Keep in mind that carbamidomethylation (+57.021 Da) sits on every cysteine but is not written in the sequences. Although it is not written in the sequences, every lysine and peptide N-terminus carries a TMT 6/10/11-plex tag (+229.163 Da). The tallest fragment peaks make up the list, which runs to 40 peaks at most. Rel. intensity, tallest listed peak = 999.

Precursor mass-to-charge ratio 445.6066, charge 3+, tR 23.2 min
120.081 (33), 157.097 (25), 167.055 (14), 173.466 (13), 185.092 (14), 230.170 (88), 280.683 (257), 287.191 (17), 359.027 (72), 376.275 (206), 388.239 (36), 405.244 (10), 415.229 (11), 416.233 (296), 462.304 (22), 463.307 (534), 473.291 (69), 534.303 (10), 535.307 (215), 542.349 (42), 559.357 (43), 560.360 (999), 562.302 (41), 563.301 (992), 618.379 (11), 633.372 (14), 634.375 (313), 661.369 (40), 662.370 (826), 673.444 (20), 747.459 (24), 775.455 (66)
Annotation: {"imm F": 120.081, "PS-28 internal": 157.097, "PS internal": 185.092, "intact tag": 230.170, "y3^2": 280.683, "b1": 287.191, "y1": 376.275, "a2": 388.239, "b2": 416.233, "y2": 463.307, "a3": 535.307, "y3-18": 542.349, "y3": 560.360, "b3": 563.301, "a4": 634.375, "b4": 662.370, "y4": 673.444, "a5": 747.459, "b5": 775.455}
Peptide candidates:
1. GEFVIPSK	99%
PTMs: only the fixed ones; Molecular formula: C57[13C]8H105N11[15N]2O16; Calculated mass: 1333.8011 Da; Explained intensity: 93%; Backbone bonds with an ion: 7 of 7; Source protein: Kynureninase (BNA5, G0S6V5); Neutral mass: 1333.798 Da

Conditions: Sample origin: Thermochaetoides thermophila. Conditions of this sample: strain: CGMCC 3.17990; material: mycelium; medium: CCM medium; time: 3 days growth; temperature: 30, 50 and 55 °C mixed in one TMT set; fraction: 11. The proteins were cleaved with trypsin. Acquisition: HCD on Q Exactive Plus.